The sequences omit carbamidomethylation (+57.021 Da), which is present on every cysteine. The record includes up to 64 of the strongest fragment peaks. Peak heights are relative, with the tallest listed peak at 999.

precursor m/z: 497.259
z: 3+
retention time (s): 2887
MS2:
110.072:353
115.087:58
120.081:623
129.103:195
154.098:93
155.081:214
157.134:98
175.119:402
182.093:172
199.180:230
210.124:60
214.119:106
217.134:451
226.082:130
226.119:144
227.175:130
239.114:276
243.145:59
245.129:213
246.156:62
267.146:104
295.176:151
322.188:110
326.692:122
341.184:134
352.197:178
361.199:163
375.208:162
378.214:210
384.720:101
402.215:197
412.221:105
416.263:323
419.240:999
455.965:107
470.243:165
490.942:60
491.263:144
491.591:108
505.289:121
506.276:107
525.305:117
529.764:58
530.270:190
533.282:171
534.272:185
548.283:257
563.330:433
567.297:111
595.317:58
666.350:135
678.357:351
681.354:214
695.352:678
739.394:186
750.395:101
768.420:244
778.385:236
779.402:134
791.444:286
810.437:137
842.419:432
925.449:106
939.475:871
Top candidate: QALTHPFFEPFR (0.99)
Theoretical neutral mass: 1488.7514 Da
Bonds covered: 8 of 11
Source protein: Mitogen-activated protein kinase 13 (MAPK13, O15264)
Organism: Homo sapiens
Measured neutral mass: 1488.755 Da
Fragment ions:
- 419.240: y3
- 939.475: y7
- 695.352: y5
- 120.081: imm F
- 217.134: int(PF-CO)
- 842.419: y6
- 175.119: y1
- 110.072: imm H
- 239.114: int(TH)
- 548.283: y4
- 778.385: b7-NH3
- 681.354: y11 2+
- 245.129: int(PF)
- 402.215: y3-NH3
- 530.270: y4-H2O
- 534.272: b5-NH3
- 352.197: int(LTH)
- 182.093: b2-H2O
- 533.282: b5-H2O
- 470.243: y7 2+
- 295.176: b3-H2O
- 322.188: y2
- 925.449: b8-NH3
- 267.146: b5-H2O 2+
- 210.124: y3 2+
- 529.764: y8-H2O 2+

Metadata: Sampled organism(s): Homo sapiens. Which fragmentation method? HCD.